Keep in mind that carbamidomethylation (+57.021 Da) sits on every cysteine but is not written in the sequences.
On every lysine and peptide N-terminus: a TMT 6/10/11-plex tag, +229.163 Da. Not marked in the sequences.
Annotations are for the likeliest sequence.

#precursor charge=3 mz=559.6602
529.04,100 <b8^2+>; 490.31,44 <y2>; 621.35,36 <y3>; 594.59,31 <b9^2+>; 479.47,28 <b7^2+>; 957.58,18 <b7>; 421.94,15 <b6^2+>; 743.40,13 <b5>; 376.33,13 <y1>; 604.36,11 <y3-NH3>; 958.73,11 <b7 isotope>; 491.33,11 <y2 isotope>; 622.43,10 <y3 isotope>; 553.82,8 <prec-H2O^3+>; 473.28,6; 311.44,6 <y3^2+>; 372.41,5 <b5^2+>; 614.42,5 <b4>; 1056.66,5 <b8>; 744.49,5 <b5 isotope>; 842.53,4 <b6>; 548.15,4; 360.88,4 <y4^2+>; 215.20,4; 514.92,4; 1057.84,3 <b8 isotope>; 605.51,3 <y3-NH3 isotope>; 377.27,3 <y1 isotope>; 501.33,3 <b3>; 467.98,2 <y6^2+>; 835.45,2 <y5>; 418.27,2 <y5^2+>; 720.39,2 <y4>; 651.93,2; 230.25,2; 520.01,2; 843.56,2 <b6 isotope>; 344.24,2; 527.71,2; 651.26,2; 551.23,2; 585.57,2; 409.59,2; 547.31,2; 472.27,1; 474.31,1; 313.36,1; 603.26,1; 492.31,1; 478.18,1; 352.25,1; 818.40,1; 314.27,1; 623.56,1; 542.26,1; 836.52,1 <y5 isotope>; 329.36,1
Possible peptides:
1. VTALEVDVMNK	99%
Modified residues: only the fixed ones; Theoretical neutral mass: 1675.9584 Da; Error: +0.2 ppm; Share of listed intensity explained: 89%; Bonds covered: 8 of 10; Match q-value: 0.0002; Organism: Paratrimastix pyriformis; Precursor neutral mass: 1675.959 Da

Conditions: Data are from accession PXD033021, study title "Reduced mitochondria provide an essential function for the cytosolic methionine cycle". Biological source: Paratrimastix pyriformis. Conditions of this sample: material: cells; tmt channels: differential centrifugation subcellular fractions (LOPIT). The peptides result from digestion with trypsin. Mass spectrometer Orbitrap Fusion, fragmentation CID. Fragment tolerance: 0.5 m/z.